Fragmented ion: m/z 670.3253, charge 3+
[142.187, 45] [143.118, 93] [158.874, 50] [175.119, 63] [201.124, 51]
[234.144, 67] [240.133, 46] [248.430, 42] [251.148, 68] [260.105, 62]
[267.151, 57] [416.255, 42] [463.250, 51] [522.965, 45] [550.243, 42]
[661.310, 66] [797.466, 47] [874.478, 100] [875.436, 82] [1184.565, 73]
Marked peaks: 234.144 y2, 260.105 b2, 463.250 y4, 661.310 y12^2, 875.436 y16^2, 1184.565 y11
Potential peptides:
- VC(cam)SIDLHGDTTFSLTQSK (90%)
Elemental formula: C85H137N23O31S
Theoretical neutral mass: 2007.9572 Da
Precursor error: -1.5 ppm
Intensity explained: 34%
Protein match: Phosphotransferase (ASPBRDRAFT_129535, A0A1L9UE40)
Protein positions: 76-93
Taxon: Aspergillus brasiliensis
Residues whose order the peaks leave open: V1-C2, S3-L6, G8-L14, T15-Q16, S17-K18

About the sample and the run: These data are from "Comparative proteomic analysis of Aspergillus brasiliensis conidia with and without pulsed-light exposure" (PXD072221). Organism: Aspergillus brasiliensis CBS 101740. Sample details: strain: CBS 101740; material: conidia; treatment: pulsed light; dose: 1.24 J/cm2. Enzyme: trypsin. Acquisition instrument: Q Exactive HF.